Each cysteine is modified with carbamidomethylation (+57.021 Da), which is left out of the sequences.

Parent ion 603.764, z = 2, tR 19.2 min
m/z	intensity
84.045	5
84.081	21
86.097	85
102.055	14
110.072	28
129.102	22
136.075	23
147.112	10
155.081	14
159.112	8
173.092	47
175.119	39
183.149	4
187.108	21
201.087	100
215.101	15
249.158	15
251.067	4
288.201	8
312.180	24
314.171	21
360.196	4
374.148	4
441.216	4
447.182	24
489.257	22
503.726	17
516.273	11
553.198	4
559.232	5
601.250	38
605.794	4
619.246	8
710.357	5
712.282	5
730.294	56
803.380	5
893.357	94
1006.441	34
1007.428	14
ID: AEIYECEHR
Conf.: secure, 99%
Mods: only the fixed ones | Formula: C50H75N15O18S | Matched intensity: 74% | Cleavages seen: 7 of 8 | Protein: histidine kinase (EHO51_17265, A0A3G8M8J8) | Location: 836-844 | Measured neutral mass: 1205.513 Da | Stretches of unproven order: A1-E2
Marked peaks:
ion	m/z
imm. E-H2O	84.05
imm. L/I	86.10
imm. E	102.06
imm. H	110.07
imm. Y	136.08
a2	173.09
y1	175.12
b2	201.09
y2	312.18
b3	314.17
y3	441.22
y6++	447.18
y7++	503.73
y4	601.25
y5-H2O	712.28
y5	730.29
y6	893.36
y7	1006.44

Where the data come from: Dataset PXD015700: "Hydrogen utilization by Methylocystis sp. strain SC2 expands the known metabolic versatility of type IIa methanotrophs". Origin (species): Methylocystis hydrogenophila. Cell pellets lysed by sonication in 2% sodium deoxycholate with TCEP at 95 °C, alkylated with iodoacetamide, digested with LysC and trypsin, SDC removed with TFA, C18 desalted; label-free LC-MS/MS on Q Exactive. The sample: strain: SC2; material: cells. Protease: trypsin. MS used: Q Exactive.